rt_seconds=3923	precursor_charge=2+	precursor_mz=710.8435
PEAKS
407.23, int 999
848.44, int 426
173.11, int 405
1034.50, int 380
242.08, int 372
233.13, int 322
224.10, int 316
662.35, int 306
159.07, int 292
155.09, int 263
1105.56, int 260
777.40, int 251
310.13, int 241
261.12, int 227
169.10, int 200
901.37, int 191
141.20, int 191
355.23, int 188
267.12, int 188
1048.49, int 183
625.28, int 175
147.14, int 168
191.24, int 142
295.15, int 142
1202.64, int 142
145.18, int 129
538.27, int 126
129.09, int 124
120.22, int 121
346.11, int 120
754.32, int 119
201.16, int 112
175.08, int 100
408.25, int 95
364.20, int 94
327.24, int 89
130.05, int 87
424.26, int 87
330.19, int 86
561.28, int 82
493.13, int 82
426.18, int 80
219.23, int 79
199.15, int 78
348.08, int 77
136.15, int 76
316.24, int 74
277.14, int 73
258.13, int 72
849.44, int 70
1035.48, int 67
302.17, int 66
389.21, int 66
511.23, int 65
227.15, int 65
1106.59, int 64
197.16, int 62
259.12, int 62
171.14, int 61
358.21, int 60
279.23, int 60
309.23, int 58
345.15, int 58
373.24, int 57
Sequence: ATSIFFESMPYK, probability 99%
Modifications: none; Theoretical neutral mass: 1419.6744 Da; Precursor mass error: -1.4 ppm; Explained intensity: 41%; Backbone bonds with an ion: 9 of 11; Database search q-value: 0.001; Measured neutral mass: 1419.672 Da; Residues the ladder does not order: A1-T2, S3-I4
Peak assignments:
y1+ 147.14
y2+ 310.13
y3+ 407.23
y4+ 538.27
y5+ 625.28
y6+ 754.32
y7+ 901.37
y8+ 1048.49
b2+ 173.11
b4+ 373.24
y1-H2O+ 129.09
y3-H2O+ 389.21
b2-H2O+ 155.09
b3-H2O+ 242.08
b4-H2O+ 355.23
a2+ 145.18
a4+ 345.15
F immonium 120.22
Y immonium 136.15
y3+ isotope 408.25

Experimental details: Source species: Homo sapiens. Sample details: run type: fraction series; strain: HCCLM3; material: cultured cells; health: hepatocellular carcinoma; medium: DMEM with 10% fetal bovine serum; extract: whole-cell lysate tryptic peptides, high-pH reversed-phase fractionated; fraction: 6. Enzyme: trypsin. Instrument: Q Exactive HF; fragmentation: HCD. Fragment masses are of low resolution, good to about 0.5 m/z.